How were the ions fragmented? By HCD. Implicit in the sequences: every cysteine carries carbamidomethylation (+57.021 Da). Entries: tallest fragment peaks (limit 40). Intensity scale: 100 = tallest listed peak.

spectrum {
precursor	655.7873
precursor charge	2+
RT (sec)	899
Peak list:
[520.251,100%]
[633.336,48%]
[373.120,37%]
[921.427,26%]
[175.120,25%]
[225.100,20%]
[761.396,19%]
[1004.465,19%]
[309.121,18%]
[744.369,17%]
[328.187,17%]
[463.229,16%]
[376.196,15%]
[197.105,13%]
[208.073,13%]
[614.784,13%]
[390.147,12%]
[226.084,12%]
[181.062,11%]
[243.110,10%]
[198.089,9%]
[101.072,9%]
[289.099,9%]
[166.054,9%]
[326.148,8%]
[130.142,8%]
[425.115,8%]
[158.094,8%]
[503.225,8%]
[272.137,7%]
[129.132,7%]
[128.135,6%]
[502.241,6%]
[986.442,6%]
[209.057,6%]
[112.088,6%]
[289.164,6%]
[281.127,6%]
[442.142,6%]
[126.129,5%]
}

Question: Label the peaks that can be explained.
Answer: 175.120 y1 +R, 289.164 y2 +N, 376.196 y3 +S, 463.229 y4 +S, 520.251 y5 +G, 633.336 y6 +I, 761.396 y7 +Q, 921.427 y8 +C, 243.110 b2 +QN, 390.147 b3 +M[Oxidation], 158.094 y1-NH3, 272.137 y2-NH3, 502.241 y5-H2O, 503.225 y5-NH3, 744.369 y7-NH3, 1004.465 y9-CH4SO, 225.100 b2-H2O, 226.084 b2-NH3, 326.148 b3-CH4SO, 373.120 b3-NH3, 101.072 a1, 289.099 int(CQ), 112.088 Imm-R-NH3

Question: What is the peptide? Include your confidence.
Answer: QNM[Oxidation]CQIGSSNR, confident, 99%